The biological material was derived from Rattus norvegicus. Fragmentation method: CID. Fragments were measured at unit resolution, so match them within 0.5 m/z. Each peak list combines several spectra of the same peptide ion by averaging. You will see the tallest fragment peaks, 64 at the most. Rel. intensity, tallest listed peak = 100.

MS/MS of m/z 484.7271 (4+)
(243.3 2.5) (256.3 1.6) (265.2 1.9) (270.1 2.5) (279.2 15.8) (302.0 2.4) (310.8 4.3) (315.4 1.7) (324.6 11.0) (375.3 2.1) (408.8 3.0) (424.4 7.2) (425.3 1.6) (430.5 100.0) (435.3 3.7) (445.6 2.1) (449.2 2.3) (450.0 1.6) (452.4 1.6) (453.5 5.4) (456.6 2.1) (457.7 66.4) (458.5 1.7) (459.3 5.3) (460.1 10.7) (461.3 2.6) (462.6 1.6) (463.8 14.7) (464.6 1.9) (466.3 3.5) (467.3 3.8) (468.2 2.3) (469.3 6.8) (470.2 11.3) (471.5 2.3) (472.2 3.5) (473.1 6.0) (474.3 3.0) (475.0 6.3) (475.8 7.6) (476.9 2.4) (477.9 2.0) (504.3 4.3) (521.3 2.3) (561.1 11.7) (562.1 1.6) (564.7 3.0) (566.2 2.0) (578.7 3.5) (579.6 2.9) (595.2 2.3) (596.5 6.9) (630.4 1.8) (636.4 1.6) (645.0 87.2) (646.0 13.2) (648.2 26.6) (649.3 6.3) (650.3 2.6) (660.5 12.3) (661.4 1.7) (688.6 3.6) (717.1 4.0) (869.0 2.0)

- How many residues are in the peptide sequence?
  16 residues.

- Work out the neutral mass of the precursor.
  Evaluating 4 × (m/z − 1.00728) gives 1934.879 Da.

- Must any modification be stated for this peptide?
  Modified: yes (carbamidomethylation on C4).

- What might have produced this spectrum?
  REDC(+57.02)SPADKPYIEEAR, confident, 99%

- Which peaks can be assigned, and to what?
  {"324.6": "b5++", "375.3": "y3", "430.5": "y11+++", "466.3": "b8++", "504.3": "y4", "561.1": "b4 or y9++", "578.7": "b10++", "596.5": "y10++", "645.0": "y11++", "648.2": "b5", "649.3": "b5 isotope", "660.5": "b11++"}

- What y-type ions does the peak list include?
  y3, y4, y10 and y11.

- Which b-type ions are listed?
  b5, b8, b10 and b11.